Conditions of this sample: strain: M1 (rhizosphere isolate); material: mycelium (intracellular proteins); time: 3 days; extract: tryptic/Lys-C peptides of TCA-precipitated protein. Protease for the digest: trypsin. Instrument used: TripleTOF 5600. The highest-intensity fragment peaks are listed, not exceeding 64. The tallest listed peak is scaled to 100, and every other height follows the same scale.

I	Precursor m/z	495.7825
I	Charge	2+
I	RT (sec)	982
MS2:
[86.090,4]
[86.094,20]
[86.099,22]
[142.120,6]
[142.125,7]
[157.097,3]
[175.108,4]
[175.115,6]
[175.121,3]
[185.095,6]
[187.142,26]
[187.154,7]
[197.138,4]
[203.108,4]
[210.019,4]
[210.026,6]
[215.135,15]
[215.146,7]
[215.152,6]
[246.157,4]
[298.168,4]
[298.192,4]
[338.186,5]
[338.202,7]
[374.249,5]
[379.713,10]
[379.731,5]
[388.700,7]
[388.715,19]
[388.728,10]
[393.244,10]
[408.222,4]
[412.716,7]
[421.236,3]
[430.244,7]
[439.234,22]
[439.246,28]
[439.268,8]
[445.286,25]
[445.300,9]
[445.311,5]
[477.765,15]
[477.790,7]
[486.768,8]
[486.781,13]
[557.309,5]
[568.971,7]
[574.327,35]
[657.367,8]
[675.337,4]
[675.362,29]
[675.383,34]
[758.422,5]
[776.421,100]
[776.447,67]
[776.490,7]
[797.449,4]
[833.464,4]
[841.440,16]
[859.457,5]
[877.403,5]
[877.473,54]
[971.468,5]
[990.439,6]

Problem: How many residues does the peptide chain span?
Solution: Residue count: 9.

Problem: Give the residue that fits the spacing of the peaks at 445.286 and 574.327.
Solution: Gap 129.041: glutamate (E), residue mass 129.043.

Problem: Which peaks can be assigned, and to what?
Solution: 86.094 (imm L/I), 175.121 (y(1)), 187.142 (a(2)), 215.135 (b(2)), 246.157 (y(2)), 374.249 (y(3)), 379.713 (y(7)-H2O++), 388.715 (y(7)++), 439.246 (y(8)++), 445.286 (y(4)), 486.781 (parent-H2O++), 557.309 (y(5)-NH3), 574.327 (y(5)), 657.367 (y(6)-H2O), 675.383 (y(6)), 758.422 (y(7)-H2O), 776.421 (y(7)), 859.457 (y(8)-H2O), 877.473 (y(8))

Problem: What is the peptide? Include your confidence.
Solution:
#1 ITTTEAKAR: almost certain, 99%

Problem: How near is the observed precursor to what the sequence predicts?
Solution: Since the calculated m/z is 495.7826, the error works out to -0.1 ppm.

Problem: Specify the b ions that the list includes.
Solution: b2.

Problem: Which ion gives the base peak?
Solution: The peak at m/z 776.421 is assigned to y(7), which represents the last 7 residues (TTEAKAR), charge 1+.

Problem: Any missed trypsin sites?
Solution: The chain stayed uncut after K7, which makes 1.